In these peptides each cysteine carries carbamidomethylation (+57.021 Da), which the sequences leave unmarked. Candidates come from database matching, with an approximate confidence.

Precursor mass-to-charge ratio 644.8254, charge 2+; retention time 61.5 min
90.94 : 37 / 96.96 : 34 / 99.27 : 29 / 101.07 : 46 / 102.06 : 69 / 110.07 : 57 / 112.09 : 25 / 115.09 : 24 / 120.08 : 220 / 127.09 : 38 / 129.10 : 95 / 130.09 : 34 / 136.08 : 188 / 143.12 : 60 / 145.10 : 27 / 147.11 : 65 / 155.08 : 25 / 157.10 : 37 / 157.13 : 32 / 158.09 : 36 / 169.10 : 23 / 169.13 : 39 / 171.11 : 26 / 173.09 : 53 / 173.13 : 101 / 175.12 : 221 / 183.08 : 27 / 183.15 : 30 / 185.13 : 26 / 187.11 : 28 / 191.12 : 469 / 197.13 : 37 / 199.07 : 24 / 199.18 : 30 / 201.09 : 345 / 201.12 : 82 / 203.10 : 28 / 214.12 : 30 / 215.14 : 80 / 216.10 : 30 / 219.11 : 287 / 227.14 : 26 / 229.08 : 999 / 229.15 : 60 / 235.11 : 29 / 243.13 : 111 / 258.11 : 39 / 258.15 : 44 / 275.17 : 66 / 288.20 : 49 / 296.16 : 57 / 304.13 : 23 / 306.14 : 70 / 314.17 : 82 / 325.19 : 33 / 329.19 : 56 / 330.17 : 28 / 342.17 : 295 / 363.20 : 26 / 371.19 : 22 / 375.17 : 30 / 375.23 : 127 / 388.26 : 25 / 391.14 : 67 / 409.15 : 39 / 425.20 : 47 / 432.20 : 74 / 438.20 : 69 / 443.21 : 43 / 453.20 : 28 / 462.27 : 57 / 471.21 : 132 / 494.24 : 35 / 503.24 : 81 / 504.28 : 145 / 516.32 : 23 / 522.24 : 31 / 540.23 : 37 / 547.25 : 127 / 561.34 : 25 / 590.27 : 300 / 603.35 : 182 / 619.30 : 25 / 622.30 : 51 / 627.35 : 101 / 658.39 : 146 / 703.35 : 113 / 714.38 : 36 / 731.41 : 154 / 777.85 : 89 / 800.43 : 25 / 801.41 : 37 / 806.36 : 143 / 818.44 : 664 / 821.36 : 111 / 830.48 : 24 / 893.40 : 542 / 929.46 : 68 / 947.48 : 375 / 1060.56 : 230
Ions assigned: 175.12 y1 | 288.20 y2 | 375.23 y3 | 603.35 y5 | 731.41 y6 | 818.44 y7 | 947.48 y8 | 1060.56 y9 | 229.08 b2 | 342.17 b3 | 471.21 b4 | 158.09 y1-NH3 | 714.38 y6-NH3 | 800.43 y7-H2O | 801.41 y7-NH3 | 929.46 y8-H2O | 453.20 b4-H2O | 540.23 b5-H2O | 201.09 a2 | 314.17 a3 | 443.21 a4 | 173.13 int. SL-CO | 201.12 int. SL | 215.14 int. LE-CO | 216.10 int. SQ | 243.13 int. LE | 330.17 int. LES | 101.07 Imm-Q | 102.06 Imm-E | 112.09 Imm-R-NH3
Peptide: (+26.02)-SDLESQVESLR
Reliability: fairly confident, 85%
Lower-ranked matches: anything else (doubtful, 15%)
Monoisotopic mass: 1287.6307 Da
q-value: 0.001
Observed mass: 1287.636 Da
Stretches of unproven order: S1-D2, V7-E8

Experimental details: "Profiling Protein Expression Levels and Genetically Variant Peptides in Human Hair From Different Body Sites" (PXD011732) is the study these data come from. The biological source of the sample is Homo sapiens. Digestion protease: trypsin. The measurements used Q Exactive as the mass spectrometer and HCD for fragmentation.